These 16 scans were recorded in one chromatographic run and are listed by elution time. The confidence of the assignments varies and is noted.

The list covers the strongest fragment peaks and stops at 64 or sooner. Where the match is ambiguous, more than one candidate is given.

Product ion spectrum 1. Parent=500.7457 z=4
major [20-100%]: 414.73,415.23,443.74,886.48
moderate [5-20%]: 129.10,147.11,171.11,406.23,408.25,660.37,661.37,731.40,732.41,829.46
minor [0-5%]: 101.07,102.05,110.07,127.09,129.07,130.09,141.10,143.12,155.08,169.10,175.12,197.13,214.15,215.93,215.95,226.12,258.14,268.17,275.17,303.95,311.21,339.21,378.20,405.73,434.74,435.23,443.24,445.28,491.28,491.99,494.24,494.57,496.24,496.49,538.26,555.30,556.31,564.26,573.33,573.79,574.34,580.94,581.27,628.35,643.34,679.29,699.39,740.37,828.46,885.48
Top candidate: QIQESEHIKVEN(+0.98)GESGSK, probability 0.60; else something unlisted, probability 0.40
Ion assignments:
y1	147.11
y4	378.20
y6	564.26
y7	679.29
y1-H2O	129.10
y1-NH3	130.09
a1	101.07
a2	214.15
precursor-H2O++++	496.24
precursor-NH3++++	496.49
imm(E)	102.05
imm(H)	110.07

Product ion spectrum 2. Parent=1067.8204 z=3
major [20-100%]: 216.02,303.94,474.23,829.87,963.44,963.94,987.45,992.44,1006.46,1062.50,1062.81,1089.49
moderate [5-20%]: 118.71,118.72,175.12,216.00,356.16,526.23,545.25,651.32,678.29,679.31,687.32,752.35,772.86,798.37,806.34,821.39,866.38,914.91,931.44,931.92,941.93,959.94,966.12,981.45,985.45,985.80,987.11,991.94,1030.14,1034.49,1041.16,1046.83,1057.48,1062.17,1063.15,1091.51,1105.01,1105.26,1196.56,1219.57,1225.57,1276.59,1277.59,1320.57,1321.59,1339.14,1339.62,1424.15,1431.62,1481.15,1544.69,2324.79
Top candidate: GGAGP(+15.99)P(+15.99)GPEGGKGPAGPP(+15.99)GPP(+15.99)GASGSP(+15.99)GLQGM(+15.99)P(+15.99)GER, probability 0.35; else something unlisted, probability 0.65
Ion assignments:
y1	175.12
y4	474.23
y6	678.29
y7	806.34
y10	1089.49
y10++	545.25
y13	1320.57
y17++	829.87
y19++	914.91
y20++	963.44
y21++	991.94
y27++	1225.57
b5	356.16
b7	526.23
b15	1219.57
b16	1276.59
b17++	687.32
y15-NH3	1431.62
y16-NH3	1544.69
y20-CH4SO++	931.44
b27-NH3++	1105.01
precursor-NH3+++	1062.17
y20++ isotope	963.94
y21++ isotope	992.44
precursor-NH3+++ isotope	1062.50

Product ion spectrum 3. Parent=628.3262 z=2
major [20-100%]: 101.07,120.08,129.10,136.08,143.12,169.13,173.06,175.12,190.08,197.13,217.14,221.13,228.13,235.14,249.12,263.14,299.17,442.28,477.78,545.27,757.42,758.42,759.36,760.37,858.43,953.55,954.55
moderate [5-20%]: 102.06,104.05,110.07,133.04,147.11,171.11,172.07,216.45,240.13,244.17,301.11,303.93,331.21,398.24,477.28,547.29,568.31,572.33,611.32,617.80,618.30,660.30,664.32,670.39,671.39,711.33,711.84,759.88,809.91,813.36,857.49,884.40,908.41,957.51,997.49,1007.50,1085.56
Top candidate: DGQPVSVEPGLR at M+2, probability 0.65; else something unlisted, probability 0.35
Ion assignments:
y1	175.12
y4	442.28
y6	670.39
y7	757.42
y9	953.55
y9++	477.28
b2	173.06
b3	301.11
imm(Q)	101.07
imm(E)	102.06
y9++ isotope	477.78
y6 isotope	671.39
y7 isotope	758.42
y9 isotope	954.55

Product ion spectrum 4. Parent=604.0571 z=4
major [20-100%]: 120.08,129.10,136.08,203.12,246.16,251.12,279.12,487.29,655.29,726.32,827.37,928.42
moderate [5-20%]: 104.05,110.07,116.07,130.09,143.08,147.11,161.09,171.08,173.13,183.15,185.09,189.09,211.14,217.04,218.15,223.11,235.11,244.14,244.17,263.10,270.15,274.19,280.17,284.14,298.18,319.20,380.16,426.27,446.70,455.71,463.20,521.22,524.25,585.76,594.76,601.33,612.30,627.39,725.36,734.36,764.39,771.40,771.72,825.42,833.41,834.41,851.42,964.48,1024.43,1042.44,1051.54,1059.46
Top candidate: TSEANHD(-18.01)SSLKPLSISYNPATAK, probability 0.25; else TSEANHDS(-18.01)SLKPLSISYNPATAK, probability 0.15; else TSEANHDSS(-18.01)LKPLSISYNPATAK, probability 0.15; else TSE(-18.01)ANHDSSLKPLSISYNPATAK, probability 0.15; else something unlisted, probability 0.30
Ion assignments for the first candidate:
y1	147.11
y2	218.15
y3	319.20
y5	487.29
y6	601.33
y7	764.39
y8	851.42
y10	1051.54
y22+++	771.40
b2	189.09
b10	1024.43
b14++	725.36
b16++	825.42
y1-H2O	129.10
y1-NH3	130.09
y8-H2O	833.41
y8-NH3	834.41
b2-H2O	171.08
a2	161.09
int(PAT)	270.15
int(PLS-H2O)	280.17
int(PLS)	298.18
int(SLKP)	426.27
imm(H)	110.07
imm(Y)	136.08

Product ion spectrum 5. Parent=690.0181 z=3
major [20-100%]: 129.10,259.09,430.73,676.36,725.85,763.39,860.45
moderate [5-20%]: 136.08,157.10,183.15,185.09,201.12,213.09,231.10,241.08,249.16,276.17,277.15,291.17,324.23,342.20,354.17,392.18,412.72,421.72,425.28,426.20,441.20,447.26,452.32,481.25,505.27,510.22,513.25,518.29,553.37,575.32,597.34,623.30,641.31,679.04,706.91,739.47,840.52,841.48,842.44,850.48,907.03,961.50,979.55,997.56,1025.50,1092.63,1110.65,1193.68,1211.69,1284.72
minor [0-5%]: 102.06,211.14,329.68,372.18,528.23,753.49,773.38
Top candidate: YIDLIPNN(+0.98)VPHAATC(+57.02)NVR, probability 0.30; else YIDLIPN(+0.98)NVPHAATC(+57.02)NVR, probability 0.25; else something unlisted, probability 0.45
Ion assignments for the first candidate:
y9	1025.50
y9++	513.25
y13++	725.85
b2	277.15
b3	392.18
b4	505.27
a2	249.16
imm(Y)	136.08

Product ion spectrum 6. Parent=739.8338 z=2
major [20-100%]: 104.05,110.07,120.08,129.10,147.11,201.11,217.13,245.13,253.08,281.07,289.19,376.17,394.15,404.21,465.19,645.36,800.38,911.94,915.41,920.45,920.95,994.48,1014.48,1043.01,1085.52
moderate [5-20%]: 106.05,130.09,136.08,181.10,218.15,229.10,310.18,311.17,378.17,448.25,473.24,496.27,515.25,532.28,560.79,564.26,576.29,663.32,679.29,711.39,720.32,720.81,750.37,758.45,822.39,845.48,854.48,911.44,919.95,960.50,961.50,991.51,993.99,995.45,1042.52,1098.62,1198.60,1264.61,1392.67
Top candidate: C(+39.99)HLAVDPTEYYK, probability 0.75; else something unlisted, probability 0.25
Ion assignments:
y1	147.11
y2	310.18
y3	473.24
y6	800.38
y7	915.41
y8	1014.48
y9	1085.52
y10	1198.60
b2	281.07
b3	394.15
b4	465.19
b5	564.26
b6	679.29
y1-H2O	129.10
y1-NH3	130.09
a2	253.08
imm(H)	110.07
imm(Y)	136.08

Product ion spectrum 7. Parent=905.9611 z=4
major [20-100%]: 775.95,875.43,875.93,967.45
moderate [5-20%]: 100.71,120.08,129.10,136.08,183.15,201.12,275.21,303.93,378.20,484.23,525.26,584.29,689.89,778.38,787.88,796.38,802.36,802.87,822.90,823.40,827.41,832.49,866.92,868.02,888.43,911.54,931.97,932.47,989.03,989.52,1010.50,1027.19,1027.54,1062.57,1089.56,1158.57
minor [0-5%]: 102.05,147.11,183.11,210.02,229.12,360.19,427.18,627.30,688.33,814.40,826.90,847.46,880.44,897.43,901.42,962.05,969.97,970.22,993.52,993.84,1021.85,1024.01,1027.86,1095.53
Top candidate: ATKSPEEGAETPVYLALLPPDAEGPHGQFVQ(+0.98)DKK, probability 0.25; else ATKSPEEGAETPVYLALLPPDAEGPHGQ(+0.98)FVQDKK, probability 0.20; else ATKSPEEGAETPVYLALLPPDAEGPHGQFVQDKK at M+1, probability 0.05; else something unlisted, probability 0.50
Ion assignments for the first candidate:
y1	147.11
y2	275.21
y15++	827.41
y16++	875.93
y16+++	584.29
y17++	932.47
y18++	989.03
b16++	822.90
y1-H2O	129.10
y16-H2O++	866.92
b15-H2O++	778.38
b16-NH3++	814.40
imm(E)	102.05
imm(F)	120.08
imm(Y)	136.08
b16++ isotope	823.40

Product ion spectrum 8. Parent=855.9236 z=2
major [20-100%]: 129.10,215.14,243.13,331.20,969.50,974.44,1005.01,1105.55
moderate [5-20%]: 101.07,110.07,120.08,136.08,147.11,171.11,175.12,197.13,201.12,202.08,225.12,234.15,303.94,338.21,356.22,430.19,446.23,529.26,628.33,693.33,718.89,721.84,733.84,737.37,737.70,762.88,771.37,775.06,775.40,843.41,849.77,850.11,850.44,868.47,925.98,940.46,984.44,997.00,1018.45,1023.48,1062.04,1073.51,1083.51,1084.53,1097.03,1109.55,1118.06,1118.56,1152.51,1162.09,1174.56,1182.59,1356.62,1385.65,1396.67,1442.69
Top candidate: N(+0.98)AKDVVVSYYNFYK, probability 0.90
Bond coverage: 7 of 13
Ion assignments:
y1	147.11
y7	984.44
y8	1083.51
y9	1182.59
y11	1396.67
y12++	762.88
b4	430.19
b5	529.26
b6	628.33
y1-H2O	129.10
imm(F)	120.08
imm(Y)	136.08

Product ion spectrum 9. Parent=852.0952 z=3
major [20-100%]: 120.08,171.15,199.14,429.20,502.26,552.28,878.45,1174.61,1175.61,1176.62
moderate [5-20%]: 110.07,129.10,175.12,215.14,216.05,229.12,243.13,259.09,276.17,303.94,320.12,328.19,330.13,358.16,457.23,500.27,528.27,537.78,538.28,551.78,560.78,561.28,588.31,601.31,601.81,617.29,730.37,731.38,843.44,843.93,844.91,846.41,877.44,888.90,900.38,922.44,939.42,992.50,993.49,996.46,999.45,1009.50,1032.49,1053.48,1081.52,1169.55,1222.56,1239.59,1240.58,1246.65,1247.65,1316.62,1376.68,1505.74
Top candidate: no peptide assigned

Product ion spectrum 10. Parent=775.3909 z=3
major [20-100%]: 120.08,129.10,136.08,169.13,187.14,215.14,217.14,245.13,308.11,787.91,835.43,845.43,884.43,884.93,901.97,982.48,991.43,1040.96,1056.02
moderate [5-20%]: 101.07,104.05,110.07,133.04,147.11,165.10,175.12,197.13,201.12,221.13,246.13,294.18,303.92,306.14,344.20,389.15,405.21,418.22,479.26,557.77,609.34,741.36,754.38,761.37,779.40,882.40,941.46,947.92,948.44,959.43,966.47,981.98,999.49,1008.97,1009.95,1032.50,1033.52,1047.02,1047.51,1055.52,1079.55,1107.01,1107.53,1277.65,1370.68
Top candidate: ITFC(+57.02)IDPSLGLNEEQKGFQK, probability 0.90
Bond coverage: 8 of 19 | Protein's organism: Mus musculus
Ion assignments:
y1	147.11
y4	479.26
y11	1277.65
y14++	787.91
y15++	845.43
y16++	901.97
y17++	981.98
y18++	1055.52
b2	215.14
b9	1047.51
y1-H2O	129.10
y3-NH3	405.21
y14-NH3++	779.40
b2-H2O	197.13
b3-H2O	344.20
a2	187.14
int(C(+57.02)ID)	389.15
imm(Q)	101.07
imm(F)	120.08
imm(C(cam))	133.04
y18++ isotope	1056.02

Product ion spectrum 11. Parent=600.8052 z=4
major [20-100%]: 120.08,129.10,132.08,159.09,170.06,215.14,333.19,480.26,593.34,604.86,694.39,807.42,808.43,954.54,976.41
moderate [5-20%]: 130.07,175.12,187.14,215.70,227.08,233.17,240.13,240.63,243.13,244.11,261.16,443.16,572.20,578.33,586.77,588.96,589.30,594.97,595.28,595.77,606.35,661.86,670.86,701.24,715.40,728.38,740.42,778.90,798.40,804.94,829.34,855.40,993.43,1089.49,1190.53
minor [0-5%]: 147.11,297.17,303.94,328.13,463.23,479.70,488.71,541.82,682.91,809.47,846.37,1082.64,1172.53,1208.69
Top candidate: unidentified

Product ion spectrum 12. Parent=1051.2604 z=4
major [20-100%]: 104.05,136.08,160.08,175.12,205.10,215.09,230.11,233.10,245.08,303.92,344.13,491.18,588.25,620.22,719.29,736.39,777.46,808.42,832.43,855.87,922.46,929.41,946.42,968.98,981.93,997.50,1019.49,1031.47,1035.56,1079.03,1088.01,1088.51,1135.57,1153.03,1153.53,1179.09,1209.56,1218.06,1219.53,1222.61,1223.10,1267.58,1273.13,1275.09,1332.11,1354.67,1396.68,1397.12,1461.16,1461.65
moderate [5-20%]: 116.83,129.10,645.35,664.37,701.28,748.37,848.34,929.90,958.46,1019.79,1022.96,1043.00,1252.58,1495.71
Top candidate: TKASLYLSTNNGN(-17.03)M(+15.99)YTSSLYGC(+57.02)LASLLSHHSAQELAGSR, probability 0.15; else TKASLYLSTN(-17.03)NGNM(+15.99)YTSSLYGC(+57.02)LASLLSHHSAQELAGSR, probability 0.15; else TKASLYLSTNN(-17.03)GNM(+15.99)YTSSLYGC(+57.02)LASLLSHHSAQELAGSR, probability 0.15; else something unlisted, probability 0.55
Ion assignments for the first candidate:
y1	175.12
y16++	832.43
y18++	968.98
y19++	997.50
y20++	1079.03
y21++	1135.57
y22++	1179.09
y23++	1222.61
y24++	1273.13
y25++	1354.67
b6	664.37
b7	777.46
imm(M)	104.05
imm(Y)	136.08

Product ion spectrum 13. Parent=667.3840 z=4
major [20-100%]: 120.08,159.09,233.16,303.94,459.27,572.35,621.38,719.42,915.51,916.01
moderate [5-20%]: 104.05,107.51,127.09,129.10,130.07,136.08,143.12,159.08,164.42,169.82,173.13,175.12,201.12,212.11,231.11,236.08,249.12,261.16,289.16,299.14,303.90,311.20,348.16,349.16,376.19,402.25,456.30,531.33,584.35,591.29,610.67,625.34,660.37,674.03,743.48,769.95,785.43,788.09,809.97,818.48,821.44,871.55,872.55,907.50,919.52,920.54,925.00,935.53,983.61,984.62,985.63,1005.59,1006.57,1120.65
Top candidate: LFDIYKQVLKEGIAQTVFLGLNR at M+1, probability 0.98
Bond coverage: 12 of 22
Ion assignments:
y1	175.12
y2	289.16
y3	402.25
y4	459.27
y5	572.35
y6	719.42
y7	818.48
y8	919.52
b2	261.16
b3	376.19
b9	1120.65
b14++	809.97
b16-H2O++	915.51
b16-NH3++	916.01
a2	233.16
int(TV-CO)	173.13
int(TV)	201.12
imm(F)	120.08
imm(Y)	136.08

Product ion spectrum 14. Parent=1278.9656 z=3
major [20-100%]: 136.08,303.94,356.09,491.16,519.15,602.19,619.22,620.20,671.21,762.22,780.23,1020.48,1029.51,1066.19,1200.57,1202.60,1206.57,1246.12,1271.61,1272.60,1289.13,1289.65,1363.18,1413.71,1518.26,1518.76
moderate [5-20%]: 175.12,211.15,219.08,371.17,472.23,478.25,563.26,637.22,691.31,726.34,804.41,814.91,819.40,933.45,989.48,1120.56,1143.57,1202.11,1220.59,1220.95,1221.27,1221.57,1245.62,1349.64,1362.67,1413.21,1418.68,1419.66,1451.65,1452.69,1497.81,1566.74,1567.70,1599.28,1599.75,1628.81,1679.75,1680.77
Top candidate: SMLQSLSQNPDLAAQMM(+15.99)LNNPLFAGNPQLQEQMR at M+3, probability 0.40; else SMLQSLSQNPDLAAQM(+15.99)MLNNPLFAGNPQLQEQMR at M+3, probability 0.30; else SMLQSLSQNP(+15.99)DLAAQMMLNNPLFAGNPQLQEQMR at M+3, probability 0.10; else something unlisted, probability 0.20
Ion assignments for the first candidate:
y1	175.12
y4	563.26
y5	691.31
y6	804.41
y8	1029.51
y9	1143.57
y10	1200.57
y11	1271.61
y12	1418.68
y14	1628.81
y14++	814.91
b2	219.08
b9	989.48
b15-H2O	1566.74
y11 isotope	1272.60

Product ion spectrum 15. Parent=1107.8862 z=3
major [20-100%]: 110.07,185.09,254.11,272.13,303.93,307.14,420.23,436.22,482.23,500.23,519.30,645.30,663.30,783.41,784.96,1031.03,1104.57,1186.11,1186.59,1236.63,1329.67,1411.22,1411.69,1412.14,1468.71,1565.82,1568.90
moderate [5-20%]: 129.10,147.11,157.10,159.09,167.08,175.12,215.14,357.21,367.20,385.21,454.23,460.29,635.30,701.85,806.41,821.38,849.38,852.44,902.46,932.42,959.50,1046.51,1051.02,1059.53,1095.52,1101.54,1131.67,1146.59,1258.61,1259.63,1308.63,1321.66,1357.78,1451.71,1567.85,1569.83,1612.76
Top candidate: PSSLSMAHGRARPPM(+15.99)RSQASEEESPVSPLGR at M+1, probability 0.25; else ATAWTC(+57.02)LLEKVEVITGEEAESN(+0.98)VLQIQC(+57.02)K at M+1, probability 0.15; else ATAWTC(+57.02)LLEKVEVITGEEAESNVLQIQ(+0.98)C(+57.02)K at M+1, probability 0.05; else something unlisted, probability 0.55
Ion assignments for the first candidate:
y1	175.12
y27++	1468.71
b2	185.09
b3	272.13
b4	385.21
y12-NH3++	635.30
y20-H2O++	1104.57
b2-H2O	167.08
b3-H2O	254.11
b4-H2O	367.20
b5-H2O	454.23
a2	157.10
a4	357.21
precursor-H2O+++	1101.54
imm(H)	110.07

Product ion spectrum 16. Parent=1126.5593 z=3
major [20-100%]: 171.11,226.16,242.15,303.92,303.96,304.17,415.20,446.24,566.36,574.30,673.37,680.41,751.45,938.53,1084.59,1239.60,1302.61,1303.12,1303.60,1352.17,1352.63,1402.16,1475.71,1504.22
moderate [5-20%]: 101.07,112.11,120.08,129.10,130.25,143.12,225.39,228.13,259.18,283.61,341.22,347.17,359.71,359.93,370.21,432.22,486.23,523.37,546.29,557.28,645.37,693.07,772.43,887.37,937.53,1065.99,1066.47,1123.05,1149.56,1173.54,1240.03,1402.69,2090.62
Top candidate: VAAQGFVVGAMTLGMGYSMYQEFWANPKPKP at M+2, probability 0.45; else VAAQGFVVGAMTLGMGYSMYQ(+0.98)EFWANPKPKP at M+1, probability 0.40
Protein's organism: Mus musculus
Ion assignments for the first candidate:
y3	341.22
y5	566.36
y6	680.41
y7	751.45
y8	937.53
y9	1084.59
y18++	1065.99
y23++	1302.61
b2	171.11
b3	242.15
b4	370.21
b6	574.30
b7	673.37
b8	772.43
y2-H2O	226.16
b6-NH3	557.28
a2	143.12
a7	645.37
int(VGA)	228.13
int(GFV)	304.17
int(QGFV)	432.22
imm(Q)	101.07
imm(F)	120.08
y8 isotope	938.53
y23++ isotope	1303.12

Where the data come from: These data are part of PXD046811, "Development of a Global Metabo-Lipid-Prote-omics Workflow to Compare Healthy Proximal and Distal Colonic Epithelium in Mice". Sample organism: Mus musculus. Enzyme used for proteolysis: trypsin. These are HCD spectra acquired on Q Exactive HF-X.